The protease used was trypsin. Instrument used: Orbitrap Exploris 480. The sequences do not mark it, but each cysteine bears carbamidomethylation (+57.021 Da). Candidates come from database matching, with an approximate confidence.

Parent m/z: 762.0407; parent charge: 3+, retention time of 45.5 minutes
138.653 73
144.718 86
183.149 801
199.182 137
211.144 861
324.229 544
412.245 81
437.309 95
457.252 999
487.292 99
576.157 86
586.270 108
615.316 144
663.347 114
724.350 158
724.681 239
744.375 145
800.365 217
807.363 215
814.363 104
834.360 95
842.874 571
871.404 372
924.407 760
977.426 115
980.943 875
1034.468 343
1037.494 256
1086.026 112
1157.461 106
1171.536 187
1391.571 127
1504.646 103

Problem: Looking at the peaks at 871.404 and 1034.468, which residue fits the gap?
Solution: The gap comes to 163.064. The residue that fits is tyrosine (Y), residue mass 163.063.

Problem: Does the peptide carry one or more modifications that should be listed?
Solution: No, nothing to report.

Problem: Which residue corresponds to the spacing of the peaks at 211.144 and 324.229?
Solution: Spacing 113.085 -> leucine or isoleucine (L/I), residue mass 113.084.

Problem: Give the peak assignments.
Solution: y4 (457.25), y8 (800.37), y9 +A (871.40), y10 +Y (1034.47), y11 +H (1171.54), y11++ (586.27), y15++ (807.36), y16++ +A (842.87), y17++ +Y (924.41), y18++ +I (980.94), y19++ +I (1037.49), y20++ +P (1086.03), y20+++ (724.35), b2 +IP (211.14), b3 +I (324.23), b4 +I (437.31), y16-NH3++ (834.36), a2 (183.15), int. PIIY (487.29), y20+++ isotope (724.68)

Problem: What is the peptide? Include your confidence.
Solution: IPIIYAGQEQHYAGGNDPANR
ID confidence: very high